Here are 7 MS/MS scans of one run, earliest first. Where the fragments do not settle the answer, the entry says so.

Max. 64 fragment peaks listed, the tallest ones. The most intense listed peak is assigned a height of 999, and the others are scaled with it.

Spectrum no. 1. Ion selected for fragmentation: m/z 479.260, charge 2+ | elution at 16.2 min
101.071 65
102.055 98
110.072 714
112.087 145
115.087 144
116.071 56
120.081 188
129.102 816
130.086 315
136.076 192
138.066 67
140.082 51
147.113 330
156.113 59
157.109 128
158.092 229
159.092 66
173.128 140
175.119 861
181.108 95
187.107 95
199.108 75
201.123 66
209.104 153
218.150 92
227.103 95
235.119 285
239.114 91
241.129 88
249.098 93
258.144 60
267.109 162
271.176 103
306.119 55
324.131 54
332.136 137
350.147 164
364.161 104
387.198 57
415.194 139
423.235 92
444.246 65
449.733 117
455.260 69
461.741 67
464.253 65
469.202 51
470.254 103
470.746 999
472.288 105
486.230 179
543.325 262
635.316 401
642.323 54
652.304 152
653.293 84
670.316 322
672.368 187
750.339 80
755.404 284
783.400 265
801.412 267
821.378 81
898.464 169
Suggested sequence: REEAPSLR (confident)
Protein: Fibrinogen beta chain (FGB, P02675)
Protein's organism: Homo sapiens
Ion assignments:
101.071 65 unknown
102.055 98 immonium E
110.072 714 unknown
112.087 145 immonium R-NH3
115.087 144 unknown
116.071 56 unknown
120.081 188 unknown
129.102 816 unknown
130.086 315 unknown
136.076 192 unknown
138.066 67 unknown
140.082 51 unknown
147.113 330 unknown
156.113 59 unknown
157.109 128 y1-H2O
158.092 229 y1-NH3
159.092 66 unknown
173.128 140 unknown
175.119 861 y1
181.108 95 unknown
187.107 95 unknown
199.108 75 unknown
201.123 66 unknown
209.104 153 unknown
218.150 92 unknown
227.103 95 unknown
235.119 285 unknown
239.114 91 unknown
241.129 88 unknown
249.098 93 unknown
258.144 60 unknown
267.109 162 unknown
271.176 103 y2-NH3
306.119 55 unknown
324.131 54 unknown
332.136 137 unknown
350.147 164 unknown
364.161 104 unknown
387.198 57 a3
415.194 139 b3
423.235 92 unknown
444.246 65 unknown
449.733 117 unknown
455.260 69 y4-NH3
461.741 67 unknown
464.253 65 unknown
469.202 51 b4-NH3
470.254 103 prec-H2O²⁺
470.746 999 prec-NH3²⁺
472.288 105 y4
486.230 179 b4
543.325 262 y5
635.316 401 unknown
642.323 54 a6
652.304 152 b6-H2O
653.293 84 b6-NH3
670.316 322 b6
672.368 187 y6
750.339 80 unknown
755.404 284 a7
783.400 265 b7
801.412 267 y7
821.378 81 unknown
898.464 169 unknown

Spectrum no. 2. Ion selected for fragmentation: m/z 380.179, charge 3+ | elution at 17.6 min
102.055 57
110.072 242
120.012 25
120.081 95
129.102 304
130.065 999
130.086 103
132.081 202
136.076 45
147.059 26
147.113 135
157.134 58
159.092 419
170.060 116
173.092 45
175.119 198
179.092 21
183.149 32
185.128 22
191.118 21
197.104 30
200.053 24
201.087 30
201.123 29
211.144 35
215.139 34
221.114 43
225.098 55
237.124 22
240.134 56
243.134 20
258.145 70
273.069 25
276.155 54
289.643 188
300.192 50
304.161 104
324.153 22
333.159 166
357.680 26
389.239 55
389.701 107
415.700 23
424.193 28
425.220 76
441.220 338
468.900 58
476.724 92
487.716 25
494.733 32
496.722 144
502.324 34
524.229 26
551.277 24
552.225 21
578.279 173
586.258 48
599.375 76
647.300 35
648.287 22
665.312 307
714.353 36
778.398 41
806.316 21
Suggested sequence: WCALSHHER (confident)
Protein: Serotransferrin (TF, P02787)
Protein's organism: Homo sapiens
Ion assignments:
102.055 57 immonium E
110.072 242 immonium H
120.012 25 unknown
120.081 95 unknown
129.102 304 unknown
130.065 999 unknown
130.086 103 unknown
132.081 202 unknown
136.076 45 unknown
147.059 26 unknown
147.113 135 unknown
157.134 58 internal AL-CO
159.092 419 immonium W
170.060 116 unknown
173.092 45 unknown
175.119 198 y1
179.092 21 unknown
183.149 32 unknown
185.128 22 internal AL
191.118 21 unknown
197.104 30 internal SH-CO
200.053 24 unknown
201.087 30 unknown
201.123 29 internal LS
211.144 35 unknown
215.139 34 unknown
221.114 43 y3²⁺
225.098 55 internal SH
237.124 22 unknown
240.134 56 unknown
243.134 20 unknown
258.145 70 unknown
273.069 25 unknown
276.155 54 unknown
289.643 188 y4²⁺
300.192 50 unknown
304.161 104 y2
324.153 22 y5-H2O²⁺
333.159 166 y5²⁺
357.680 26 unknown
389.239 55 unknown
389.701 107 y6²⁺
415.700 23 unknown
424.193 28 y3-NH3
425.220 76 y7²⁺
441.220 338 y3
468.900 58 unknown
476.724 92 y8²⁺
487.716 25 unknown
494.733 32 unknown
496.722 144 unknown
502.324 34 unknown
524.229 26 unknown
551.277 24 unknown
552.225 21 unknown
578.279 173 y4
586.258 48 unknown
599.375 76 unknown
647.300 35 y5-H2O
648.287 22 y5-NH3
665.312 307 y5
714.353 36 unknown
778.398 41 y6
806.316 21 unknown

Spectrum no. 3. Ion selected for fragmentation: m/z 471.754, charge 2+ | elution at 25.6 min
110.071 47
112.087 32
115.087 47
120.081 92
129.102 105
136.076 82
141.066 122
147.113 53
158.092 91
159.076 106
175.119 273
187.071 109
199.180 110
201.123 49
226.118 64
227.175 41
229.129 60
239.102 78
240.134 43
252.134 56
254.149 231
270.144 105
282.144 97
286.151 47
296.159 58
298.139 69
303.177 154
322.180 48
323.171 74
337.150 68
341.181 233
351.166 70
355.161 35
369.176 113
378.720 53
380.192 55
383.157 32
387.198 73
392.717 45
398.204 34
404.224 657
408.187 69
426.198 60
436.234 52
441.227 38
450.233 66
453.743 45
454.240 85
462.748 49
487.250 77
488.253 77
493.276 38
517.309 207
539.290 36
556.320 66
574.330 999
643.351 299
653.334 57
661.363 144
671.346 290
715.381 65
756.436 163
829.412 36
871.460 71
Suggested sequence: ADLS[Dehydrated]GITGAR (leaning)
Ion assignments:
110.071 47 unknown
112.087 32 immonium R-NH3
115.087 47 unknown
120.081 92 unknown
129.102 105 unknown
136.076 82 unknown
141.066 122 unknown
147.113 53 unknown
158.092 91 y1-NH3
159.076 106 a2
175.119 273 y1
187.071 109 b2
199.180 110 unknown
201.123 49 unknown
226.118 64 unknown
227.175 41 unknown
229.129 60 y2-NH3
239.102 78 unknown
240.134 43 internal LS[Dehydrated]G
252.134 56 unknown
254.149 231 unknown
270.144 105 unknown
282.144 97 b3-H2O
286.151 47 y3-NH3
296.159 58 unknown
298.139 69 internal DLS[Dehydrated]
303.177 154 y3
322.180 48 y7²⁺
323.171 74 unknown
337.150 68 unknown
341.181 233 a4
351.166 70 b4-H2O
355.161 35 internal DLS[Dehydrated]G
369.176 113 b4
378.720 53 y8²⁺
380.192 55 unknown
383.157 32 unknown
387.198 73 y4-NH3
392.717 45 unknown
398.204 34 a5
404.224 657 y4
408.187 69 b5-H2O
426.198 60 b5
436.234 52 y9²⁺
441.227 38 unknown
450.233 66 unknown
453.743 45 unknown
454.240 85 unknown
462.748 49 prec-H2O²⁺
487.250 77 unknown
488.253 77 unknown
493.276 38 unknown
517.309 207 y5
539.290 36 unknown
556.320 66 y6-H2O
574.330 999 y6
643.351 299 y7
653.334 57 unknown
661.363 144 unknown
671.346 290 unknown
715.381 65 unknown
756.436 163 y8
829.412 36 unknown
871.460 71 y9

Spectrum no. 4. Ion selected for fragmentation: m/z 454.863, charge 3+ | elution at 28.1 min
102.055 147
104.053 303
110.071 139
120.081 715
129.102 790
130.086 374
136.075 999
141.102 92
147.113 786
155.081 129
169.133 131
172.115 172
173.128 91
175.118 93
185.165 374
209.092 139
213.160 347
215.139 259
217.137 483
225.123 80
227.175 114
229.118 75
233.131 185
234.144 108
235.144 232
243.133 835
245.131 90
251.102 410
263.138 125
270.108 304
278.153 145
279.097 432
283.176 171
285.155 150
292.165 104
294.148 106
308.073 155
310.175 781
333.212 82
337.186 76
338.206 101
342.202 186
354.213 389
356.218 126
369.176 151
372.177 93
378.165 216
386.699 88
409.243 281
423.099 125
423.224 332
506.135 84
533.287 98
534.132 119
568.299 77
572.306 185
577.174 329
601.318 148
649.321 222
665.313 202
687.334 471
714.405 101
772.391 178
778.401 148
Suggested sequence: AC[Cysteinyl]EPGVDYVYK (fairly confident)
Ion assignments:
102.055 147 immonium E
104.053 303 unknown
110.071 139 unknown
120.081 715 unknown
129.102 790 y1-H2O
130.086 374 y1-NH3
136.075 999 immonium Y
141.102 92 unknown
147.113 786 y1
155.081 129 unknown
169.133 131 unknown
172.115 172 unknown
173.128 91 unknown
175.118 93 unknown
185.165 374 unknown
209.092 139 unknown
213.160 347 unknown
215.139 259 unknown
217.137 483 unknown
225.123 80 unknown
227.175 114 unknown
229.118 75 unknown
233.131 185 unknown
234.144 108 unknown
235.144 232 unknown
243.133 835 unknown
245.131 90 unknown
251.102 410 unknown
263.138 125 unknown
270.108 304 unknown
278.153 145 unknown
279.097 432 unknown
283.176 171 unknown
285.155 150 unknown
292.165 104 y2-H2O
294.148 106 unknown
308.073 155 unknown
310.175 781 y2
333.212 82 unknown
337.186 76 unknown
338.206 101 unknown
342.202 186 unknown
354.213 389 unknown
356.218 126 unknown
369.176 151 internal PGVD
372.177 93 unknown
378.165 216 internal VDY
386.699 88 unknown
409.243 281 y3
423.099 125 b3
423.224 332 unknown
506.135 84 internal C[Cysteinyl]EPG
533.287 98 unknown
534.132 119 unknown
568.299 77 unknown
572.306 185 y4
577.174 329 b5
601.318 148 unknown
649.321 222 unknown
665.313 202 unknown
687.334 471 y5
714.405 101 unknown
772.391 178 unknown
778.401 148 unknown

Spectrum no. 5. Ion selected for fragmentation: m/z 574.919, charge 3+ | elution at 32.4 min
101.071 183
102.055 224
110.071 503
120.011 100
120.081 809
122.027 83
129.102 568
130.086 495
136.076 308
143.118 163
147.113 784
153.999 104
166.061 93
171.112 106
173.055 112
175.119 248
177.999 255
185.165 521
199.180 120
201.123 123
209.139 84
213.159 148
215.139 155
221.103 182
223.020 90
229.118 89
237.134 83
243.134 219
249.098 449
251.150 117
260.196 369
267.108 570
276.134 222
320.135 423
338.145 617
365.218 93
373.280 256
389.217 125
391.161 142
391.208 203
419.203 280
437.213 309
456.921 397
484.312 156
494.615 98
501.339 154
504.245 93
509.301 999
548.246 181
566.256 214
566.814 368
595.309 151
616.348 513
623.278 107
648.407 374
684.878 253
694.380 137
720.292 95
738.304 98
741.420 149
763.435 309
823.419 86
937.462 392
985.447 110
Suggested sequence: EHAVEGDC[Cysteinyl]DFQLLK (fairly confident)
Protein: Alpha-2-HS-glycoprotein (AHSG, P02765)
Protein's organism: Homo sapiens
Ion assignments:
101.071 183 immonium Q
102.055 224 a1
110.071 503 immonium H
120.011 100 unknown
120.081 809 immonium F
122.027 83 unknown
129.102 568 y1-H2O
130.086 495 y1-NH3
136.076 308 unknown
143.118 163 internal AV-CO
147.113 784 y1
153.999 104 unknown
166.061 93 unknown
171.112 106 internal AV
173.055 112 internal GD
175.119 248 unknown
177.999 255 unknown
185.165 521 unknown
199.180 120 unknown
201.123 123 internal VE-CO
209.139 84 unknown
213.159 148 unknown
215.139 155 unknown
221.103 182 unknown
223.020 90 unknown
229.118 89 internal VE
237.134 83 unknown
243.134 219 unknown
249.098 449 b2-H2O
251.150 117 unknown
260.196 369 y2
267.108 570 b2
276.134 222 internal FQ
320.135 423 b3-H2O
338.145 617 b3
365.218 93 unknown
373.280 256 y3
389.217 125 internal FQL
391.161 142 internal DFQ
391.208 203 unknown
419.203 280 b4-H2O
437.213 309 b4
456.921 397 unknown
484.312 156 y4-NH3
494.615 98 unknown
501.339 154 y4
504.245 93 internal DFQL
509.301 999 unknown
548.246 181 b5-H2O
566.256 214 b5
566.814 368 unknown
595.309 151 unknown
616.348 513 unknown
623.278 107 b6
648.407 374 y5
684.878 253 unknown
694.380 137 unknown
720.292 95 b7-H2O
738.304 98 b7
741.420 149 unknown
763.435 309 y6
823.419 86 unknown
937.462 392 unknown
985.447 110 y7

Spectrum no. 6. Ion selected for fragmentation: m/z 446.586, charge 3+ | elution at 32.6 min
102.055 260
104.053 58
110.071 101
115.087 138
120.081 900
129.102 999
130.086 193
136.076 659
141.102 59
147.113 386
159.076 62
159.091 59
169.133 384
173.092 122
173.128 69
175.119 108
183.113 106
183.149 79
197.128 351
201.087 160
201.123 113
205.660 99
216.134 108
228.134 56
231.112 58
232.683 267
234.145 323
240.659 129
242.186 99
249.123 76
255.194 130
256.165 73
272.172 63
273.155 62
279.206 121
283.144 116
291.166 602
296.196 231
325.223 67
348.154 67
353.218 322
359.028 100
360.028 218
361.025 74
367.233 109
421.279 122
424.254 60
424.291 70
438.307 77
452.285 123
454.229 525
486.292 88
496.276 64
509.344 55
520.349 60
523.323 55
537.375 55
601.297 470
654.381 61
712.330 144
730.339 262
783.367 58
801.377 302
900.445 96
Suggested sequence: LKPVVAEFYGSK (confident)
Protein: Serotransferrin (TF, P02787)
Protein's organism: Homo sapiens
Ion assignments:
102.055 260 immonium E
104.053 58 unknown
110.071 101 unknown
115.087 138 unknown
120.081 900 immonium F
129.102 999 y1-H2O
130.086 193 y1-NH3
136.076 659 immonium Y
141.102 59 unknown
147.113 386 y1
159.076 62 unknown
159.091 59 unknown
169.133 384 internal PV-CO
173.092 122 internal AE-CO
173.128 69 unknown
175.119 108 unknown
183.113 106 unknown
183.149 79 unknown
197.128 351 internal PV
201.087 160 internal AE
201.123 113 unknown
205.660 99 unknown
216.134 108 y2-H2O
228.134 56 unknown
231.112 58 unknown
232.683 267 unknown
234.145 323 y2
240.659 129 unknown
242.186 99 b2
249.123 76 unknown
255.194 130 unknown
256.165 73 unknown
272.172 63 unknown
273.155 62 y3-H2O
279.206 121 unknown
283.144 116 unknown
291.166 602 y3
296.196 231 b6-NH3²⁺
325.223 67 internal KPV
348.154 67 internal AEF
353.218 322 unknown
359.028 100 unknown
360.028 218 unknown
361.025 74 unknown
367.233 109 internal PVVA
421.279 122 b4-NH3
424.254 60 unknown
424.291 70 internal KPVV
438.307 77 b4
452.285 123 unknown
454.229 525 y4
486.292 88 unknown
496.276 64 internal PVVAE
509.344 55 unknown
520.349 60 b5-NH3
523.323 55 unknown
537.375 55 b5
601.297 470 y5
654.381 61 unknown
712.330 144 y6-H2O
730.339 262 y6
783.367 58 y7-H2O
801.377 302 y7
900.445 96 y8

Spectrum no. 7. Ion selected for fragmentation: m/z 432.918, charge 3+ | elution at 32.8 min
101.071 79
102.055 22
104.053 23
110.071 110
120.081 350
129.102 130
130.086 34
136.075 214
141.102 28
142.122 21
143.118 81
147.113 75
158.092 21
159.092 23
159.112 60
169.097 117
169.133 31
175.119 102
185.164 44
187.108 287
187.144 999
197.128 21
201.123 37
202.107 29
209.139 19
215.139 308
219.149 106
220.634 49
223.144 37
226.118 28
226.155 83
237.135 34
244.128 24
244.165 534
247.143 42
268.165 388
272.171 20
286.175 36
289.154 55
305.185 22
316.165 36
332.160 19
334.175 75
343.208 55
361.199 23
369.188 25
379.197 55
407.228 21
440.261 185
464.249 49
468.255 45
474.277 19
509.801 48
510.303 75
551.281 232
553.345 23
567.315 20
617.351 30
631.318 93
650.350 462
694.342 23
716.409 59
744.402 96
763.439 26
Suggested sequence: RPDVYLLPPAR (confident)
Ion assignments:
101.071 79 unknown
102.055 22 unknown
104.053 23 unknown
110.071 110 unknown
120.081 350 unknown
129.102 130 unknown
130.086 34 unknown
136.075 214 immonium Y
141.102 28 unknown
142.122 21 unknown
143.118 81 unknown
147.113 75 unknown
158.092 21 y1-NH3
159.092 23 unknown
159.112 60 unknown
169.097 117 unknown
169.133 31 unknown
175.119 102 y1
185.164 44 unknown
187.108 287 unknown
187.144 999 unknown
197.128 21 unknown
201.123 37 unknown
202.107 29 unknown
209.139 19 unknown
215.139 308 unknown
219.149 106 unknown
220.634 49 y4²⁺
223.144 37 unknown
226.118 28 b4-NH3²⁺
226.155 83 unknown
237.135 34 b2-NH3
244.128 24 unknown
244.165 534 unknown
247.143 42 unknown
268.165 388 unknown
272.171 20 unknown
286.175 36 unknown
289.154 55 unknown
305.185 22 unknown
316.165 36 b5²⁺
332.160 19 unknown
334.175 75 unknown
343.208 55 y3
361.199 23 unknown
369.188 25 b3
379.197 55 unknown
407.228 21 unknown
440.261 185 y4
464.249 49 unknown
468.255 45 b4
474.277 19 unknown
509.801 48 unknown
510.303 75 unknown
551.281 232 unknown
553.345 23 y5
567.315 20 unknown
617.351 30 unknown
631.318 93 b5
650.350 462 unknown
694.342 23 unknown
716.409 59 a6
744.402 96 b6
763.439 26 unknown

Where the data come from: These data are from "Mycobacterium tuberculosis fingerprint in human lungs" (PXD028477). Organisms in this study: Homo sapiens and Mycobacterium tuberculosis H37Rv. Conditions of this sample: material: exhaled breath condensate; extract: total protein, trypsin digest. The proteins had been digested by trypsin. The peptides were measured on Q Exactive HF-X.